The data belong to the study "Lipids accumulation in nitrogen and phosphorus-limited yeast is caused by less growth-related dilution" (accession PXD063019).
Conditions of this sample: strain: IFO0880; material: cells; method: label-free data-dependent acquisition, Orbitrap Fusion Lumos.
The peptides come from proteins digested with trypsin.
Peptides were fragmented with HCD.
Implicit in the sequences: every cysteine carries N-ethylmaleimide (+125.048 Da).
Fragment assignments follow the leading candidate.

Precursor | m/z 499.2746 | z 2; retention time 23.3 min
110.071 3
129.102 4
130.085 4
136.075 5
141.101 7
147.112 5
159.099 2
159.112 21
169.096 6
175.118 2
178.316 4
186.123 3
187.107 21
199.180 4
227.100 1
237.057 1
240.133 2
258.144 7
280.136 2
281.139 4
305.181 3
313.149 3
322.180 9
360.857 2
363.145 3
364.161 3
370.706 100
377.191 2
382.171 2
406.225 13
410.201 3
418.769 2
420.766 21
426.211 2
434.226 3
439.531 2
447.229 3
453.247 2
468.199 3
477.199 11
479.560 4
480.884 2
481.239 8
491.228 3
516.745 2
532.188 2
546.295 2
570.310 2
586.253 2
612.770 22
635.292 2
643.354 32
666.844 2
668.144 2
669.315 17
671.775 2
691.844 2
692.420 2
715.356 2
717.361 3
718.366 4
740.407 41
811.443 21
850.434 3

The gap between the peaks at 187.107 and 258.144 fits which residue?
The spacing of 71.037 matches alanine (A), whose residue mass is 71.037.

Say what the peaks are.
[(159.112, "a2"), (169.096, "b2-H2O"), (175.118, "y1"), (187.107, "b2"), (240.133, "b3-H2O"), (258.144, "b3"), (322.180, "y6++"), (370.706, "y7++"), (406.225, "y8++"), (447.229, "y4"), (546.295, "y5"), (643.354, "y6"), (740.407, "y7"), (811.443, "y8")]

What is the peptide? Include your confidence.
SVAPPVQGSR [99%]